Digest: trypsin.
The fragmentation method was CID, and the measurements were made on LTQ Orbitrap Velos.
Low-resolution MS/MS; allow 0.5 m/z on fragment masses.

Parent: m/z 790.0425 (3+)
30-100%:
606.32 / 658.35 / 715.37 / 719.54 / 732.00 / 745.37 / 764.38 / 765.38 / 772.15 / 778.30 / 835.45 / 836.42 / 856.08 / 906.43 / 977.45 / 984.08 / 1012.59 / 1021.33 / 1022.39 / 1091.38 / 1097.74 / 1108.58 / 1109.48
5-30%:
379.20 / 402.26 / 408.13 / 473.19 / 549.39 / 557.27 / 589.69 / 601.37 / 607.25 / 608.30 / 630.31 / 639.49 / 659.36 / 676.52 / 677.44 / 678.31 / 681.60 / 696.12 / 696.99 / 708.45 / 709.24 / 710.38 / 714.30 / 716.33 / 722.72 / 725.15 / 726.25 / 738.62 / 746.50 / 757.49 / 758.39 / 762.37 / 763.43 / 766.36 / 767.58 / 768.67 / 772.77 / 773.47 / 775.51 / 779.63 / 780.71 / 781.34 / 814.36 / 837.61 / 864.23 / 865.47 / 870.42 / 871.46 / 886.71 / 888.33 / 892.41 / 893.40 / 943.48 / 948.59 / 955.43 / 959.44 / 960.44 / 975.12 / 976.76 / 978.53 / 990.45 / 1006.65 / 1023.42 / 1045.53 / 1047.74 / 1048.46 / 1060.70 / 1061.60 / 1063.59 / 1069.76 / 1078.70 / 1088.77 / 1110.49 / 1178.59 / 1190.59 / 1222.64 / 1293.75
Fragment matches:
ion	m/z
y4	402.26
y5	473.19
y13++	589.69
y6	601.37
y14++	639.49
y7	658.35
y7 13C	659.36
b14++	710.38
y16++	732.00
y8	745.37
y8 13C	746.50
b17++	856.08
y9	892.41
y9 13C	893.40
b8	906.43
b19++	948.59
b9-H2O	959.44
b9	977.45
b9 13C	978.53
b20++	984.08
b21++	1012.59
y12	1063.59
y22++	1069.76
b10	1091.38
b23++	1097.74
y13	1178.59
b11	1190.59
First choice: TEGQYDVLANVN[+0.9840]GGGFSGQAGAVR [98%]
Modifications: deamidation on N12
Molecular formula: C100H154N30O37
Theoretical neutral mass: 2367.1091 Da
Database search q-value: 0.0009
Measured neutral mass: 2367.106 Da
Residues the ladder does not order: T1-E2, G3-L8, A22-V23